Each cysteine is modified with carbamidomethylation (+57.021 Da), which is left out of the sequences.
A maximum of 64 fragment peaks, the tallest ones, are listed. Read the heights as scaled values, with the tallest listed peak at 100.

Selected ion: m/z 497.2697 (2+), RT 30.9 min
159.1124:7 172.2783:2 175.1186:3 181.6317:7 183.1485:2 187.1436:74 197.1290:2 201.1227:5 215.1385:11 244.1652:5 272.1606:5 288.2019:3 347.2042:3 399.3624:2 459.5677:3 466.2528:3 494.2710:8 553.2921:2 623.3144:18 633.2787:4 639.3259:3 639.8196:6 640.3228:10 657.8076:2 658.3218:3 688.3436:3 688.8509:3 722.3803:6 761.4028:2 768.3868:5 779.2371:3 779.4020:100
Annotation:
175.1186	y1
347.2042	y3
494.2710	y4
623.3144	y5
722.3803	y6
779.4020	y7
215.1385	b2
272.1606	b3
197.1290	b2-H2O
187.1436	a2
244.1652	a3
Putative peptide: TIGVEFATR [99%]
Theoretical neutral mass: 992.5291 Da; Mass error: -4.3 ppm; Intensity explained: 75%; Backbone bonds with an ion: 6 of 8; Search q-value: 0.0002; Precursor neutral mass: 992.525 Da

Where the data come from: Species of origin: Saccharomyces cerevisiae. Sample conditions: strain: BY4741; material: isolated vacuoles; genotype: wild type; time: stationary phase. Digestion of the proteins employed trypsin. Note that the data were acquired on Orbitrap Eclipse with HCD fragmentation.